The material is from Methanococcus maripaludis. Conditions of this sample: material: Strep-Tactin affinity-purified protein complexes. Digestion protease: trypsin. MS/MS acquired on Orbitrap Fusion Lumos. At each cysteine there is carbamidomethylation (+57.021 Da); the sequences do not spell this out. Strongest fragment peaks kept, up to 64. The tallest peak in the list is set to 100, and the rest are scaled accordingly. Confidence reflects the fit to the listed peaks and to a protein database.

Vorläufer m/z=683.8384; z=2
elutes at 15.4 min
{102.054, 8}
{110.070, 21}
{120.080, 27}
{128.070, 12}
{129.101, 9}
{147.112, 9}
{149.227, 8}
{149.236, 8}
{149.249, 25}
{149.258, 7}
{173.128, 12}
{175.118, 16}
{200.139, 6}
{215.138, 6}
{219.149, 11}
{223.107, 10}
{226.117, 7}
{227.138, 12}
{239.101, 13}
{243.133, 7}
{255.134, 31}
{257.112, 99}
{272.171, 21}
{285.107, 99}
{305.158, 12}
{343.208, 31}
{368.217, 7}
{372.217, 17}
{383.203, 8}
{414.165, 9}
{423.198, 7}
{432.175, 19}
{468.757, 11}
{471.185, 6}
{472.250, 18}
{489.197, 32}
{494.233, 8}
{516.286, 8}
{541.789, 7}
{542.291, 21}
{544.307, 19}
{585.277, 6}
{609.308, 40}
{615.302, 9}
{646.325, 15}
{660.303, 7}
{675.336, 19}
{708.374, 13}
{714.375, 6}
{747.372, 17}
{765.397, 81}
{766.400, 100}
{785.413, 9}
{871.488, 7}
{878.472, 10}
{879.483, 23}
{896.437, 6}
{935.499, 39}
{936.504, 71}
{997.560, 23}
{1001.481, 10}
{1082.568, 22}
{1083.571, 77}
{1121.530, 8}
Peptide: (+26)-EEFGIGVHEAPR, 0.85
Bonds covered: 10 of 11; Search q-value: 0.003; Stretches of unproven order: E1-E2
Assigned peaks: b2 = 285.107, a2 = 257.112, y7 = 765.397, y5 = 609.308, y9 = 935.499, b4 = 489.197, y3 = 343.208, F immonium = 120.080, y10 = 1082.568, H immonium = 110.070, y2 = 272.171, b3 = 432.175, y4 = 472.250, y1 = 175.118, y6 = 708.374, a1 = 128.070, b3-H2O = 414.165, y7 2+ = 383.203, E immonium = 102.054, int(GVHE) = 423.198, y10 2+ = 541.789, b4-H2O = 471.185